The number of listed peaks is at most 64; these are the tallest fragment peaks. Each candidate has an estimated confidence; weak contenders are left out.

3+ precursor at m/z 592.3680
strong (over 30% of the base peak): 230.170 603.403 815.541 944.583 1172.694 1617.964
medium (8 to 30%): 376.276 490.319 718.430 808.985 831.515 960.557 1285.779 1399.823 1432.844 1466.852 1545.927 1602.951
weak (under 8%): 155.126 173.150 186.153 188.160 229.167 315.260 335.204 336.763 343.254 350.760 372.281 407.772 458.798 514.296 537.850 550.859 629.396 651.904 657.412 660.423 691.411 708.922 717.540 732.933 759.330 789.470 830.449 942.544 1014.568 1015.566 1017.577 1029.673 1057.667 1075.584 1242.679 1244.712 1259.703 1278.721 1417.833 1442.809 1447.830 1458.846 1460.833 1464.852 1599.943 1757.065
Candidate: [+229.1629]-LK[+229.1629]DELDINK[+229.1629] 0.99
Mods: a TMT 6/10/11-plex tag on the N-terminus, a TMT 6/10/11-plex tag on K2 and a TMT 6/10/11-plex tag on K9
Chemical formula: C71[13C]12H142N15[15N]3O23
Theoretical neutral mass: 1774.0809 Da
Error: +0.7 ppm
Bonds covered: 8 of 8
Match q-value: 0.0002
Protein: B-cell receptor-associated protein (BCAP31, A0A8C0T297)
Location: 191-199
Taxon: Canis lupus
Order not shown by the fragments: none
Peak assignments:
230.170: whole tag
315.260: a1
343.254: b1
350.760: b2^2
376.276: y1
490.319: y2
603.403: y3
691.411: b8-H2O^2
718.430: y4
815.541: b3
831.515: y5
942.544: y6-H2O
944.583: b4
960.557: y6
1029.673: a5
1057.667: b5
1075.584: y7
1172.694: b6
1285.779: b7
1399.823: b8
1432.844: y8

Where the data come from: Biological source: Canis lupus familiaris. Sample conditions: strain: MDCK-II. Proteolytic enzyme: trypsin. MS used: Orbitrap Fusion Lumos.